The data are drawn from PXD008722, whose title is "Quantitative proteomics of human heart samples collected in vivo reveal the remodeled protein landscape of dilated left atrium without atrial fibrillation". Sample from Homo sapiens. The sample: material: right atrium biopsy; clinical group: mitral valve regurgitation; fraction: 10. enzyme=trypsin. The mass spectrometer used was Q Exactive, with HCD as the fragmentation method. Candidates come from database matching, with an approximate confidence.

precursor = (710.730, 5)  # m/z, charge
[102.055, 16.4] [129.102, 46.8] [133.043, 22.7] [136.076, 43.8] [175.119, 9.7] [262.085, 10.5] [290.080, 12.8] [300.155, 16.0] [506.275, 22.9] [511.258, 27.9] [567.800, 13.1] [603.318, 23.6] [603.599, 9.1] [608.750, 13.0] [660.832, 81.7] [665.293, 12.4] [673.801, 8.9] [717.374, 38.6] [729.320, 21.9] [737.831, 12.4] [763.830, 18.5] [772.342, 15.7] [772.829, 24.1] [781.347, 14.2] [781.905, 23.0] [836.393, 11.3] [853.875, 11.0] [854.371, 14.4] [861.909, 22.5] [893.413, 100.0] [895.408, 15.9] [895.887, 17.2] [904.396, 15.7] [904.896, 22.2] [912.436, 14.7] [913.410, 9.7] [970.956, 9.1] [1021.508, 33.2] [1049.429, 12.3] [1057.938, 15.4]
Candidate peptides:
#1 QEMMEYRHQIQSYTC[Carbamidomethyl]EIDALKGTNDSLMR via the M+2 peak (confident)
Modifications: carbamidomethylation on C15
Calculated mass: 3546.6000 Da
Organism: Homo sapiens
Measured neutral mass: 3548.614 Da (M+2 peak)
Residues whose order the peaks leave open: Q1-I10, C15-E16, T23-D25, S26-M28
Ions assigned: 102.055 = E immonium, 133.043 = C(cam) immonium, 136.076 = Y immonium, 175.119 = y1, 262.085 = TC[Carbamidomethyl] internal, 290.080 = C[Carbamidomethyl]E internal, 300.155 = IDA internal, 506.275 = y4, 511.258 = y9++, 567.800 = y10++, 603.318 = y11++, 608.750 = b9-NH3++, 660.832 = y12++, 665.293 = b10-NH3++, 673.801 = b10++, 717.374 = y13++, 729.320 = b11-NH3++, 737.831 = b11++, 772.342 = b12-H2O++, 772.829 = b12-NH3++, 781.347 = b12++, 836.393 = y7, 853.875 = b13-H2O++, 854.371 = b13-NH3++, 861.909 = y15++, 893.413 = y8, 904.396 = b14-H2O++, 904.896 = b14-NH3++, 912.436 = y16++, 913.410 = b14++, 1021.508 = y9, 1049.429 = b16-NH3++, 1057.938 = b16++